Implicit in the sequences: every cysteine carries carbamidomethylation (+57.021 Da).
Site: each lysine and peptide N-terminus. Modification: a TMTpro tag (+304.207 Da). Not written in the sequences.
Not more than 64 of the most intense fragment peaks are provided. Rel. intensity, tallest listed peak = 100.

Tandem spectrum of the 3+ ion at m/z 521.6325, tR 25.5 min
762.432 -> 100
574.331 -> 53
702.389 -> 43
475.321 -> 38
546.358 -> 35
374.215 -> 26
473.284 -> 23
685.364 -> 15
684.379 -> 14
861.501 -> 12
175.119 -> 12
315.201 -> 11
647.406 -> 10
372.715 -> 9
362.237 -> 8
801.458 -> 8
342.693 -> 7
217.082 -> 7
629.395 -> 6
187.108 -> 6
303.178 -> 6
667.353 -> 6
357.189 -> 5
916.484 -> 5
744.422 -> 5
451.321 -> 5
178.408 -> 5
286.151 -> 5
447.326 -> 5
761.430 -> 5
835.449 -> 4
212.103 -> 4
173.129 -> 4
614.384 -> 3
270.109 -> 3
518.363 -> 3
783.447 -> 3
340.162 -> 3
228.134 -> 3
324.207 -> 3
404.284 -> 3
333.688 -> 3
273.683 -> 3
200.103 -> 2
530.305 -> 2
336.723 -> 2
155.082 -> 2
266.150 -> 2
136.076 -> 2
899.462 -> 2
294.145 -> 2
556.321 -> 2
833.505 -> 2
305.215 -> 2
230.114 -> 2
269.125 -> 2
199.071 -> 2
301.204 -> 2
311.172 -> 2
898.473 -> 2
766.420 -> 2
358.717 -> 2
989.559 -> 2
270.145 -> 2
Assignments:
  175.119 y1
  199.071 internal-TD-H2O
  200.103 internal-AQ
  212.103 internal-QT-H2O
  217.082 internal-TD
  228.134 internal-VQ
  230.114 internal-QT
  286.151 y2-NH3
  303.178 y2
  305.215 whole tag
  342.693 y6-H2O^2
  357.189 y3-NH3
  362.237 b1
  374.215 y3
  447.326 a2
  473.284 y4
  475.321 b2
  518.363 a3
  546.358 b3
  556.321 y5-H2O
  574.331 y5
  629.395 b4-H2O
  647.406 b4
  684.379 y6-H2O
  685.364 y6-NH3
  702.389 y6
  744.422 b5-H2O
  762.432 b5
  783.447 y7-H2O
  801.458 y7
  833.505 a6
  861.501 b6
  898.473 y8-H2O
  899.462 y8-NH3
  916.484 y8
  989.559 b7
Candidates:
#1 GLATDVQTVAQR [99%]
Formula: C60[13C]7H116N18[15N]2O22
Theoretical neutral mass: 1561.8749 Da
Mass error: +0.5 ppm
Explained intensity: 83%
Bond coverage: 11 of 11
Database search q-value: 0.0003
Protein match: Proteasome subunit beta type-3 (PSMB3, P49720)
Protein positions: 55-66
Cleavage: one end was not made by the enzyme

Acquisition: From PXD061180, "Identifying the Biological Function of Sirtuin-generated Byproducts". In terms of species, the sample is from Homo sapiens. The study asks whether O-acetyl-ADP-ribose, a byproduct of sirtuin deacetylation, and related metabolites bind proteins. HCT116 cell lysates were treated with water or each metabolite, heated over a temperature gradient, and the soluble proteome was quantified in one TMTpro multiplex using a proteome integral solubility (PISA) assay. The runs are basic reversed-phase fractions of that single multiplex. Proteolytic enzyme: trypsin. Fragmentation by HCD; spectra measured on Orbitrap Fusion Lumos.